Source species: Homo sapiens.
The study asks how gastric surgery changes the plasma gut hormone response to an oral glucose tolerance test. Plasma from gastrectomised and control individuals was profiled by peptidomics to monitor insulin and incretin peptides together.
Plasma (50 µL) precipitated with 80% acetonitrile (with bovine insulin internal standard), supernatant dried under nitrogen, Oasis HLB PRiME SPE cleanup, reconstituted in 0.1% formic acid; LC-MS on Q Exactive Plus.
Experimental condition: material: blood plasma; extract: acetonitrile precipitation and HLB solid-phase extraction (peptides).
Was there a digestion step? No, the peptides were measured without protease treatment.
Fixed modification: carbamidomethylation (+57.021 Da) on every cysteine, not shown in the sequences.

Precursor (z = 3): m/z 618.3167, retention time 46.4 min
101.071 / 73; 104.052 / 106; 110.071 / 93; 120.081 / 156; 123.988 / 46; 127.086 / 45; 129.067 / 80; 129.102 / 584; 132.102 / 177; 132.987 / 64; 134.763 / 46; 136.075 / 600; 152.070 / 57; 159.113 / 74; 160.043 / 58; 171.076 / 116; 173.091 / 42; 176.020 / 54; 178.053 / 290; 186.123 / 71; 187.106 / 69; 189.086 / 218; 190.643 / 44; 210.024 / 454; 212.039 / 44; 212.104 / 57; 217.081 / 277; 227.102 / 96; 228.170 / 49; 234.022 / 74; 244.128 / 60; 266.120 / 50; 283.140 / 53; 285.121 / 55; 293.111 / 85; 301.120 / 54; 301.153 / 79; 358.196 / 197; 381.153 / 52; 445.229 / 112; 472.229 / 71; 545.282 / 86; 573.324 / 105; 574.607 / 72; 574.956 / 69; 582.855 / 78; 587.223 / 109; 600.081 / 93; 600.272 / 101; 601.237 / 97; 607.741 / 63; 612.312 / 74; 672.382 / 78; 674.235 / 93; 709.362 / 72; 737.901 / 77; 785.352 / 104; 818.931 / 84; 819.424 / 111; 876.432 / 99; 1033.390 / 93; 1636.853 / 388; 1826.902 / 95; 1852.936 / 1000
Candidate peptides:
* TDYGKDLMEKVKSPEL, probability 99%
Modifications: none; Formula: C81H133N19O28S; Theoretical neutral mass: 1851.9288 Da; Mass error: -0.3 ppm; Backbone bonds with an ion: 5 of 15; Protein match: Apolipoprotein A-II (APOA2, P02652); Position in protein: 42-57; Precursor neutral mass: 1851.928 Da
Peak labels: 104.052 imm(M); 132.102 y1; 136.075 imm(Y); 189.086 a2; 217.081 b2; 301.153 GKD internal; 358.196 y3; 445.229 y4; 573.324 y5; 612.312 p-H2O(3+); 818.931 y14(2+); 1636.853 y14; 1852.936 p